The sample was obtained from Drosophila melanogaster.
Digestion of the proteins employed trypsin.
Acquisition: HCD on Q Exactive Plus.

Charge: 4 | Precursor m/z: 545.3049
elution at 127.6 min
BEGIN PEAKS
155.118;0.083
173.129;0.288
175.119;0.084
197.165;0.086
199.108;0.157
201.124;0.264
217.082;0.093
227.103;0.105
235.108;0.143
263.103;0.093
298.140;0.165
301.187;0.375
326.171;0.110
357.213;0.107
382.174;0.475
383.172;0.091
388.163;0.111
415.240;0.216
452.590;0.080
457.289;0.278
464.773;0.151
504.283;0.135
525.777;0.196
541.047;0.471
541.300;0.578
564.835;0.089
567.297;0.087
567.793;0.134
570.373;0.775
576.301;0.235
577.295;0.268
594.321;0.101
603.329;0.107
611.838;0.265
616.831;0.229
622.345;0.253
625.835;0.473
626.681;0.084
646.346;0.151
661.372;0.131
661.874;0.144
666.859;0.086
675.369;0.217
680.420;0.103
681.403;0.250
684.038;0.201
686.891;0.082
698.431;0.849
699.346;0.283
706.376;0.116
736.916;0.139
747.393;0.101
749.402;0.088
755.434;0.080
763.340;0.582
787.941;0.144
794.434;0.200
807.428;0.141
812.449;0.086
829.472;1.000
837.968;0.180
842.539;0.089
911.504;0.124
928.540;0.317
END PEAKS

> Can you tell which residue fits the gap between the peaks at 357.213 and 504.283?
They sit 147.070 apart, and that matches phenylalanine (F) (residue mass 147.068).

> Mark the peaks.
301.19 [y3 +PGK], 457.29 [y4 +R], 570.37 [y5 +L], 698.43 [y6 +Q], 829.47 [y7 +M], 415.24 [y7^2], 928.54 [y8 +V], 464.77 [y8^2], 564.84 [y10^2 +TV], 622.35 [y11^2 +D], 736.92 [y13^2 +TK], 837.97 [y15^2 +TT], 911.50 [y16^2 +F], 646.35 [y17^3 +D], 684.04 [y18^3 +L], 357.21 [b3 +KLD], 504.28 [b4 +F], 706.38 [b6 +TT], 807.43 [b7 +T], 525.78 [b9^2 +KD], 576.30 [b10^2 +T], 625.84 [b11^2 +V], 675.37 [b12^2 +V], 626.68 [b16^3], 681.40 [y6-17], 812.45 [y7-17], 567.30 [b10-18^2], 567.79 [b10-17^2], 616.83 [b11-18^2], 666.86 [b12-17^2], 541.05 [prec-17^4], 173.13 [internal TV-28], 201.12 [internal TV], 217.08 [internal DT], 235.11 [internal DF-28], 263.10 [internal DF], 541.30 [prec-17^4 13C]

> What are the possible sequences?
KLDFTTTKDTVVMQLRPGK
Probability correct: 99%
Competing matches: -

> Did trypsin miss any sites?
missed=2; after K1 and K8.

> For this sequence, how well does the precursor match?
Calc. m/z 545.3042, error +1.2 ppm.

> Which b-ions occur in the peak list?
b3, b4, b6, b7, b9, b10, b11, b12 and b16.

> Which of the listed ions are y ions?
y3, y4, y5, y6, y7, y8, y10, y11, y13, y15, y16, y17 and y18.